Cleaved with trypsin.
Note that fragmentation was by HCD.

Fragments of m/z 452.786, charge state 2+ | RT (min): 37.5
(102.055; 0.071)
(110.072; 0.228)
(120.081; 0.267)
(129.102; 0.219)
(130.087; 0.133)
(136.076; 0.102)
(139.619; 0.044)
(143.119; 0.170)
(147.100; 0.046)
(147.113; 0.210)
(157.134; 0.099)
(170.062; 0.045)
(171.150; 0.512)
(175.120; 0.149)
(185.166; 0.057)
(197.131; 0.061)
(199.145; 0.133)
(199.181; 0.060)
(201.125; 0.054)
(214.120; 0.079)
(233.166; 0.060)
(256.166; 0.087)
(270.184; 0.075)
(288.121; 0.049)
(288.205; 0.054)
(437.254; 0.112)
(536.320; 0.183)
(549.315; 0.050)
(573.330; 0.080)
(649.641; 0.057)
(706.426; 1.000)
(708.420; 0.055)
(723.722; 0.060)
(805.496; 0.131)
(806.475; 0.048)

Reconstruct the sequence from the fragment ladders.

Precursor neutral mass is 903.557 Da (m/z 452.786, charge state 2+).

y series, reading in from the C-terminus, initial value water plus a proton (19.018):
y1 175.120: +156.102 = R
y3 437.254: +262.134 = a gap that fits V + Y (order open)
y4 536.320: +99.066 = V
y6 706.426: +170.106 = a gap that fits A + V, or G + L/I (order open)
y7 805.496: +99.070 = V
Remainder from the last y ion to MH+: 99.07 = V

Starting from a proton (1.007), the b series reads from the N-terminus:
b2 199.145: +198.138 = perhaps V + V
b3 256.166: +57.021 = G

Across the two ladders, b 256.166 to the complement of y 536.320: 113.09 = L/I

These singly charged ions give only part of the sequence: VVGLV[262.134 Da]R. Read L as L or I.

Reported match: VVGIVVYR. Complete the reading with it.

Gap 262.134 -> VY (262.132)
Total: 903.554 Da calculated, 903.557 Da from the precursor.

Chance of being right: 99%
Peak identities: 175.120 y1; 437.254 y3; 536.320 y4; 706.426 y6; 805.496 y7; 199.145 b2; 256.166 b3; 171.150 a2; 270.184 internal VGI; 136.076 immonium Y